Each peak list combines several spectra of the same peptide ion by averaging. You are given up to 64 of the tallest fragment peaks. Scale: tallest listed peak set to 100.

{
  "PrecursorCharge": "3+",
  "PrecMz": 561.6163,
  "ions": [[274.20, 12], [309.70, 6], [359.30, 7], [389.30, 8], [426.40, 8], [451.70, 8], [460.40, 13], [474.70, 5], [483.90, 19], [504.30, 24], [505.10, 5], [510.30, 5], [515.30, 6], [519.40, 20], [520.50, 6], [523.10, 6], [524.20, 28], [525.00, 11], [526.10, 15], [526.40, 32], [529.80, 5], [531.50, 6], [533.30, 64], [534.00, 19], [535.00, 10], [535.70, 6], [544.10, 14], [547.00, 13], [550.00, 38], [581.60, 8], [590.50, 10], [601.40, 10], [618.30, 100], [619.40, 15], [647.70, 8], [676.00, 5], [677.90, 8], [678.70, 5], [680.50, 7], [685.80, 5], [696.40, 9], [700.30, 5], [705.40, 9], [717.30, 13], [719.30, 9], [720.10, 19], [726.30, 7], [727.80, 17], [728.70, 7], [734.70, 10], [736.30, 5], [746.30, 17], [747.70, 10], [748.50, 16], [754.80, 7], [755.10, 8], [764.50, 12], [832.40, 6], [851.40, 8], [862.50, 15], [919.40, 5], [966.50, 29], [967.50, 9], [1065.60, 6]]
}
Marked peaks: y2 at 274.20, y3 at 389.30, y4 at 504.30, y5 at 618.30, y5(2+) at 309.70, y6 at 717.30, y6(2+) at 359.30, y7 at 832.40, y8 at 919.40, y8(2+) at 460.40, b7 at 764.50, b8 at 851.40, b8(2+) at 426.40, b9 at 966.50, b9(2+) at 483.90, b10 at 1065.60, b10(2+) at 533.30, b11(2+) at 590.50, b13(2+) at 705.40, b14(2+) at 755.10, y6-17 at 700.30, b13-18(2+) at 696.40, y4 isotope at 505.10, y5 isotope at 619.40, b9 isotope at 967.50
Interpretation: DVLHISVSDVNDDVR
Confidence in the match: secure, 99%
Not ruled out: nothing close
Mods: none
Chemical formula: C70H115N21O27
Theoretical neutral mass: 1681.8271 Da
Matched intensity: 48%
Bond coverage: 8 of 14
Protein match: 26S proteasome regulatory subunit rpn2 (rpn2, O74762)
Protein positions: 584-598
Species: Schizosaccharomyces pombe
Residues the ladder does not order: D1-V7

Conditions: The origin of the sample is Schizosaccharomyces pombe. The spectra were recorded with CID fragmentation. Fragment m/z values are accurate only to about 0.5.